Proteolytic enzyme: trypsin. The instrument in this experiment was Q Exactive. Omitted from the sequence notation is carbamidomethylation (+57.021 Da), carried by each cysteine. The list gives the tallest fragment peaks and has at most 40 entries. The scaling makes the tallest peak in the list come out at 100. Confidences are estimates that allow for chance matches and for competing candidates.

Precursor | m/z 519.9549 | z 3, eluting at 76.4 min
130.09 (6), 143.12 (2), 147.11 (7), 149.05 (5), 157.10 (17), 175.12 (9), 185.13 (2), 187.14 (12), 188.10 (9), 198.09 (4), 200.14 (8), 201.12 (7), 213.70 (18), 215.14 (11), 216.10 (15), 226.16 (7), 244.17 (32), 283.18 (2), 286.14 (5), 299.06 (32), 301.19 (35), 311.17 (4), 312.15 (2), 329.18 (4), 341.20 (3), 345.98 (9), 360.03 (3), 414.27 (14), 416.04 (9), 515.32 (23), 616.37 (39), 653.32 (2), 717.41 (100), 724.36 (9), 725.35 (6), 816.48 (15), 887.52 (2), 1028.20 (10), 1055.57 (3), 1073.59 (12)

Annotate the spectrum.
  147.11 y1 +K
  244.17 y2 +P
  301.19 y3 +G
  414.27 y4 +L
  515.32 y5 +T
  616.37 y6 +T
  717.41 y7 +T
  816.48 y8 +V
  887.52 y9 +A
  1073.59 y11 +AD
  157.10 b2 +GV
  130.09 y1-NH3
  226.16 y2-H2O
  283.18 y3-H2O
  1055.57 y11-H2O
  653.32 b7-H2O
  724.36 b8-H2O
  725.35 b8-NH3
  185.13 int(LA)
  187.14 int(TL-CO)
  188.10 int(NT-CO)
  198.09 int(NT-H2O)
  201.12 int(VT)
  215.14 int(TL)
  216.10 int(NT)
  286.14 int(DAV)
  311.17 int(NTL-H2O)
  329.18 int(NTL)

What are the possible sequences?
{"GVNTLADAVTTTLGPK": 0.99}